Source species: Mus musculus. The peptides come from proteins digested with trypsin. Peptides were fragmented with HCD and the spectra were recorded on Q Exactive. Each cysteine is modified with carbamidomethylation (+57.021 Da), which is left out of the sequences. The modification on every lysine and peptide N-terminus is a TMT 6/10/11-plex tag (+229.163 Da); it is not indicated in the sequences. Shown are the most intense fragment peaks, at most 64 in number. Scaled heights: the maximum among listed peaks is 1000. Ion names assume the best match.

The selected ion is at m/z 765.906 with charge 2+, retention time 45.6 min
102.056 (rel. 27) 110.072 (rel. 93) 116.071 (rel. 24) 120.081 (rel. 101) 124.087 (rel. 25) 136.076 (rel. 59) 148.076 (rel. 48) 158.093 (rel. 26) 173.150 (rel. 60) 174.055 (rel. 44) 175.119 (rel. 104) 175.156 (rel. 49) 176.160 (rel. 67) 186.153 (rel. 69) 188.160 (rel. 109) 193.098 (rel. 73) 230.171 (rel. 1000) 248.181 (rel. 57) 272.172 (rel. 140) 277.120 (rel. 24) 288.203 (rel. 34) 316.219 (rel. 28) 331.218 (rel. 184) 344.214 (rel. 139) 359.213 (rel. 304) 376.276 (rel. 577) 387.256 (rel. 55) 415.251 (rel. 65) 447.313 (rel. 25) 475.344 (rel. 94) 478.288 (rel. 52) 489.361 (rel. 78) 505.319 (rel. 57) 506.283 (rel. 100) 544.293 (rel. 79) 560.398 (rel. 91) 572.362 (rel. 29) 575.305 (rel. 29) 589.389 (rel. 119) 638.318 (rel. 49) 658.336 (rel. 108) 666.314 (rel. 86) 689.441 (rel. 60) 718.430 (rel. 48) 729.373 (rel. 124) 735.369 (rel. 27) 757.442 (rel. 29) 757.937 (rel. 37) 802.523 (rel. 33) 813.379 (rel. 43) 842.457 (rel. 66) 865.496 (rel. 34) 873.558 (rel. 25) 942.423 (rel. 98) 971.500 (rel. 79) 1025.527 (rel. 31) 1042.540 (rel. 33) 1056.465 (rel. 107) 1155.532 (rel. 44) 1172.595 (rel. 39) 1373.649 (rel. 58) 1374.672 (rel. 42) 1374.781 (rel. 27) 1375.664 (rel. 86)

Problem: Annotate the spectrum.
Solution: 376.28 (y(1) +K), 475.34 (y(2) +V), 589.39 (y(3) +N), 718.43 (y(4) +E), 865.50 (y(5) +F), 1025.53 (y(6) +C), 1172.60 (y(7) +F), 359.21 (b(1) +E), 506.28 (b(2) +F), 666.31 (b(3) +C), 813.38 (b(4) +F), 942.42 (b(5) +E), 1056.47 (b(6) +N), 1155.53 (b(7) +V), 572.36 (y(3)-NH3), 331.22 (a(1)), 478.29 (a(2)), 638.32 (a(3)), 102.06 (immonium E), 120.08 (immonium F), 230.17 (tag ion)

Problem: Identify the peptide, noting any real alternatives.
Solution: EFCFENVK - confident
Apparently also in the isolation window: NAENAIEALK [z=2] - 415.25 (b(2)), 489.36 (y(2)), 544.29 (b(3)), 560.40 (y(3)), 658.34 (b(4)), 689.44 (y(4)), 729.37 (b(5)), 802.52 (y(5)), 842.46 (b(6)), 873.56 (y(6)), 971.50 (b(7)), 1042.54 (b(8))